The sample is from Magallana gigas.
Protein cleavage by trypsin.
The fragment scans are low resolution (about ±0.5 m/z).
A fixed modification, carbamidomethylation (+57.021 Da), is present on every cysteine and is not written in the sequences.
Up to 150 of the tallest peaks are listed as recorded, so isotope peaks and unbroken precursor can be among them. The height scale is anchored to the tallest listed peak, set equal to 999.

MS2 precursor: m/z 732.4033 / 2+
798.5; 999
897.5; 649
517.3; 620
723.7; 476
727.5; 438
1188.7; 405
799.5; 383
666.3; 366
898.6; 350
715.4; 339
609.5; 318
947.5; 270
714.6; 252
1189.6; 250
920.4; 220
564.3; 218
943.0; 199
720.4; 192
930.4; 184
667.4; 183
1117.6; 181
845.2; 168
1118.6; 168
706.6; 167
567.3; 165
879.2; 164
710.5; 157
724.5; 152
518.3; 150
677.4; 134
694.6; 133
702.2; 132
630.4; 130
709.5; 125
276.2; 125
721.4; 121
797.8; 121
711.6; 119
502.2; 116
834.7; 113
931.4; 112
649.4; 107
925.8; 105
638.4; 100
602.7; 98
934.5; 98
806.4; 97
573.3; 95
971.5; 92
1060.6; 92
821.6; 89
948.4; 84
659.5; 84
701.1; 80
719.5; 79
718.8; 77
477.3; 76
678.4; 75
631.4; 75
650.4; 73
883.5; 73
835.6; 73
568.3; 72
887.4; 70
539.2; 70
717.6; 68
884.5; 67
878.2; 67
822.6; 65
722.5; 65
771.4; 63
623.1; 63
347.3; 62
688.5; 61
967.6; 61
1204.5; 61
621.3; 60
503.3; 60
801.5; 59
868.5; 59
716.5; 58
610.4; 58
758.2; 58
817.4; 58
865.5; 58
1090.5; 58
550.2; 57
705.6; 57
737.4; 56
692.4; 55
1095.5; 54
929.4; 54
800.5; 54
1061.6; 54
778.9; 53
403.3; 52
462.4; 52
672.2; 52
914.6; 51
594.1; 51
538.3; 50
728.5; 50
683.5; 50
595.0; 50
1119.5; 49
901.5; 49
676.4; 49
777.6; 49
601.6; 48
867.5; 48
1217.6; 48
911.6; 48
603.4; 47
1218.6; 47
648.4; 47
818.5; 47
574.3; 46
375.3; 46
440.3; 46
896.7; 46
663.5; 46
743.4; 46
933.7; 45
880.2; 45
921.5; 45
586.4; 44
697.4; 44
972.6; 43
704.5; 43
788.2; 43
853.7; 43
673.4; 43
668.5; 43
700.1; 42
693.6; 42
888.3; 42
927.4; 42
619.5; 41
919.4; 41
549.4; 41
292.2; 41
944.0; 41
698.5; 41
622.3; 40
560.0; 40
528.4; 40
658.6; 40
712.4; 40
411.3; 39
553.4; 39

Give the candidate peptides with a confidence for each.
{"FQAGYVAPLTQIR": "confident, 99%"}

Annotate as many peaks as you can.
m/z 798.5: y7
m/z 897.5: y8
m/z 517.3: y4
m/z 723.7: parent-H2O++
m/z 727.5: y6
m/z 1188.7: y11
m/z 799.5: y7 13C
m/z 666.3: b6
m/z 898.6: y8 13C
m/z 947.5: b9
m/z 1189.6: y11 13C
m/z 720.4: b7-NH3
m/z 930.4: b9-NH3
m/z 667.4: b6 13C
m/z 1117.6: y10
m/z 567.3: b5
m/z 518.3: y4 13C
m/z 630.4: y5
m/z 276.2: b2
m/z 931.4: b9-NH3 13C
m/z 649.4: b6-NH3
m/z 638.4: a6
m/z 806.4: a8
m/z 1060.6: y9
m/z 948.4: b9 13C
m/z 568.3: b5 13C
m/z 539.2: a5
m/z 550.2: b5-NH3
m/z 737.4: b7
m/z 1061.6: y9 13C
m/z 728.5: y6 13C

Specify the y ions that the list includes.
y4, y5, y6, y7, y8, y9, y10 and y11.

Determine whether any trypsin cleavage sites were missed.
Count: 0.

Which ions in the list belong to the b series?
b2, b5, b6, b7 and b9.

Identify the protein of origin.
Methyltransferase domain-containing protein (CGI_10009356, K1QCG1), residues 420 to 432; it is shared, with other genes numbering 3.